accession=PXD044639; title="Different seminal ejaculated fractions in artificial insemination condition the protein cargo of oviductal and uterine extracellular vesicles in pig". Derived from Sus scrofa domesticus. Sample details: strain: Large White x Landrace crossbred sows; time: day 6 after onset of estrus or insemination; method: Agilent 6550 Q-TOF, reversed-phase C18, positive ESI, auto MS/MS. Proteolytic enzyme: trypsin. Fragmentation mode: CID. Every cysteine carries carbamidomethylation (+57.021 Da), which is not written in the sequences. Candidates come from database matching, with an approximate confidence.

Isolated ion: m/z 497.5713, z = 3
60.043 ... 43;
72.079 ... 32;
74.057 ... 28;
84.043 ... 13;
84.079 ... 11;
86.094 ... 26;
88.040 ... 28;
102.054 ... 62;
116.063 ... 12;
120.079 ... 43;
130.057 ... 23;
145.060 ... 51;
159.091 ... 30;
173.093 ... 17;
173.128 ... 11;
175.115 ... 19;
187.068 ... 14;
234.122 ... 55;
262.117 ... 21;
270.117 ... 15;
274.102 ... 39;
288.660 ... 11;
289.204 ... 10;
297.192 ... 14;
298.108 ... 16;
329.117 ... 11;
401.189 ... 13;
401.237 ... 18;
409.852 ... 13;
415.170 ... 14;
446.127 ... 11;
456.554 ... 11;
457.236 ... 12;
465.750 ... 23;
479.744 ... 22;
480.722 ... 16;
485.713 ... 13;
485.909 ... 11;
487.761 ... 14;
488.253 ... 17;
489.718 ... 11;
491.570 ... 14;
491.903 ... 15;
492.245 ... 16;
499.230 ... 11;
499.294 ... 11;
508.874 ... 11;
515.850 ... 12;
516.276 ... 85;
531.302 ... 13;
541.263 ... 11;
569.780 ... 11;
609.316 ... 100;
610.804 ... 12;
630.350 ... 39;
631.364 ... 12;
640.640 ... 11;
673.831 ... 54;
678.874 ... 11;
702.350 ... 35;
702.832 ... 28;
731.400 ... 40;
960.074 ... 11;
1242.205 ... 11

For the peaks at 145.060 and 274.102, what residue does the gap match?
It works out to 129.042, which fits glutamate (E) (residue mass 129.043).

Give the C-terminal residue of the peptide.
Arginine (R)

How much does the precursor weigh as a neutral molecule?
The m/z less the proton mass (1.00728), all multiplied by 3, is 1489.692 Da.

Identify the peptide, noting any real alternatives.
SGEWTEEEVLRR
Match probability: 0.99
Not ruled out: nothing close

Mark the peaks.
y6++ 401.24
y7++ +E 465.75
y8++ +T 516.28
y9++ +W 609.32
y10++ +E 673.83
y11++ +G 702.35
b2 +SG 145.06
b3 +E 274.10
y7-NH3++ 457.24
a1 60.04
precursor-H2O+++ 491.57
precursor-NH3+++ 491.90
imm(V) 72.08
imm(E-H2O) 84.04
imm(L/I) 86.09
imm(E) 102.05
imm(W) 159.09

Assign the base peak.
m/z 609.316 represents y9++, namely the last 9 residues (WTEEEVLRR), charge 2+.

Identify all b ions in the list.
b2 and b3.

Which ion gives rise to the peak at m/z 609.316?
The peak at m/z 609.316 belongs to y9++, i.e. the last 9 residues (WTEEEVLRR), charge 2+.